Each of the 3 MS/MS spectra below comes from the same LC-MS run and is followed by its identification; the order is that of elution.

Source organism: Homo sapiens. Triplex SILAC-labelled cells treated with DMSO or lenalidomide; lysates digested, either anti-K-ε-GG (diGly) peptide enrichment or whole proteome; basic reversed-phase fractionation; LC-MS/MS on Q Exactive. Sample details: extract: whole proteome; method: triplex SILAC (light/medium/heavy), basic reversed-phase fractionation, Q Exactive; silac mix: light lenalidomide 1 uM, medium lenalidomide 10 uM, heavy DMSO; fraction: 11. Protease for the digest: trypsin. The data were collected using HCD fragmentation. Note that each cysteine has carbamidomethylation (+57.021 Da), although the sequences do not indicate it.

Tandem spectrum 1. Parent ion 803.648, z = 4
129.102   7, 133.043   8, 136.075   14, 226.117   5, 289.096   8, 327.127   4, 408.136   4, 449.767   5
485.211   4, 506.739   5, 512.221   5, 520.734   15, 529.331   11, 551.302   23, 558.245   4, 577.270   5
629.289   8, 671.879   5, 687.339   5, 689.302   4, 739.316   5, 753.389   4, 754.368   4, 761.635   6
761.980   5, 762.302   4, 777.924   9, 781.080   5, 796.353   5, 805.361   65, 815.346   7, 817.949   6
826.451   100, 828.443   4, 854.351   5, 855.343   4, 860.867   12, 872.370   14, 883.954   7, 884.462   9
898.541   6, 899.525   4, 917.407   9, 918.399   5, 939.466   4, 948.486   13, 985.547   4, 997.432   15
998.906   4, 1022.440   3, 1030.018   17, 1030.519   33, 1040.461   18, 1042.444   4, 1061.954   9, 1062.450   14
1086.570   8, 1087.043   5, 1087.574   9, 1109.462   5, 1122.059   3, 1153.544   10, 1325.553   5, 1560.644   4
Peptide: NDKEAAGEGPALYEDPPDQKTSPSGKPATLK
Estimated confidence: probable
Peak labels:
m/z 129.10: y1-H2O
m/z 136.08: imm Y
m/z 226.12: int. GPA
m/z 408.14: int. YED
m/z 449.77: y9²⁺
m/z 485.21: b10²⁺
m/z 512.22: b11-NH3²⁺
m/z 520.73: b11²⁺
m/z 529.33: y5
m/z 551.30: y16³⁺
m/z 558.25: b5
m/z 577.27: b12²⁺
m/z 629.29: b6
m/z 671.88: y13²⁺
m/z 777.92: y15²⁺
m/z 815.35: b8
m/z 817.95: y16-NH3²⁺
m/z 826.45: y16²⁺
m/z 854.35: b9-H2O
m/z 855.34: b9-NH3
m/z 872.37: b9
m/z 883.95: y17²⁺
m/z 884.46: y17²⁺ M+1
m/z 898.54: y9
m/z 939.47: y18-H2O²⁺
m/z 948.49: y18²⁺
m/z 1022.44: b11-H2O
m/z 1030.02: y19²⁺
m/z 1030.52: y19²⁺ M+1
m/z 1040.46: b11
m/z 1086.57: y20²⁺
m/z 1153.54: b12

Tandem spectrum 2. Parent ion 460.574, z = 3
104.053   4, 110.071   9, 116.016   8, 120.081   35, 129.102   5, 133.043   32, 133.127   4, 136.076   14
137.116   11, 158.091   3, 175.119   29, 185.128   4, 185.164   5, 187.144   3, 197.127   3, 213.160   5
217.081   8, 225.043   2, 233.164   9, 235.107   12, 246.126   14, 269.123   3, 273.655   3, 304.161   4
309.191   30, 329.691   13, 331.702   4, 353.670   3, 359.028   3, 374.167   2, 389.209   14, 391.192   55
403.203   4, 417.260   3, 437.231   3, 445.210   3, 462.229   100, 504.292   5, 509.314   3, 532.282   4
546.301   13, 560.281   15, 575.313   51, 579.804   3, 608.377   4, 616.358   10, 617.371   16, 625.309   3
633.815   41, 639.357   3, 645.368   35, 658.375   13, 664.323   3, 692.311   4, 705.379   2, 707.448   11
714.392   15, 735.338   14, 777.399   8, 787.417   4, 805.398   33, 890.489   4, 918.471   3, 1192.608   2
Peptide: LFREVCLASER
Estimated confidence: confident
Peak labels:
m/z 120.08: imm F
m/z 133.04: imm C(cam)
m/z 158.09: y1-NH3
m/z 175.12: y1
m/z 185.13: int. LA
m/z 217.08: int. SE
m/z 233.16: a2
m/z 273.66: b4²⁺
m/z 304.16: y2
m/z 374.17: y3-NH3
m/z 391.19: y3
m/z 403.20: b6²⁺
m/z 417.26: b3
m/z 462.23: y4
m/z 532.28: int. FREV
m/z 546.30: b4
m/z 560.28: y9²⁺
m/z 575.31: y5
m/z 617.37: a5
m/z 633.82: y10²⁺
m/z 645.37: b5
m/z 735.34: y6
m/z 777.40: a6
m/z 805.40: b6

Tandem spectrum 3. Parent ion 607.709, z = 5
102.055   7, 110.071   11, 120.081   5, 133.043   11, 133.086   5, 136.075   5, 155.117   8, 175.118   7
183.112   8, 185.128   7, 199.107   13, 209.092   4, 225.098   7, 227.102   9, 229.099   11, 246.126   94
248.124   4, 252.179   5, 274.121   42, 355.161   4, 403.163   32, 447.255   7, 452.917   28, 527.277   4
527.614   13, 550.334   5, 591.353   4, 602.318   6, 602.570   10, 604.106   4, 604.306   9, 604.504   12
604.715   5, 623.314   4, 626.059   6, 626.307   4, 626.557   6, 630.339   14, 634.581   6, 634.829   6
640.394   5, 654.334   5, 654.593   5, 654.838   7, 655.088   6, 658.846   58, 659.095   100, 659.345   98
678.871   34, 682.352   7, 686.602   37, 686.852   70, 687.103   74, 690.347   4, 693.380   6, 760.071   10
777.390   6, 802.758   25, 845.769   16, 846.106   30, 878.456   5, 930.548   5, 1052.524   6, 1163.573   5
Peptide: CLEPEGAAELRLDSHPCLEVTAAALRR
Estimated confidence: probable
Peak labels:
m/z 102.06: imm E
m/z 110.07: imm H
m/z 133.04: a1
m/z 175.12: y1
m/z 246.13: a2
m/z 274.12: b2
m/z 355.16: int. PEGA
m/z 403.16: b3
m/z 452.92: y12³⁺
m/z 527.28: y24⁵⁺
m/z 527.61: y14³⁺
m/z 550.33: y10²⁺
m/z 604.11: p-H2O⁵⁺
m/z 604.31: p-NH3⁵⁺
m/z 604.50: p-NH3⁵⁺ M+1
m/z 678.87: y12²⁺
m/z 693.38: y18³⁺
m/z 760.07: y20³⁺
m/z 802.76: y22³⁺
m/z 845.77: y23³⁺
m/z 846.11: y23³⁺ M+1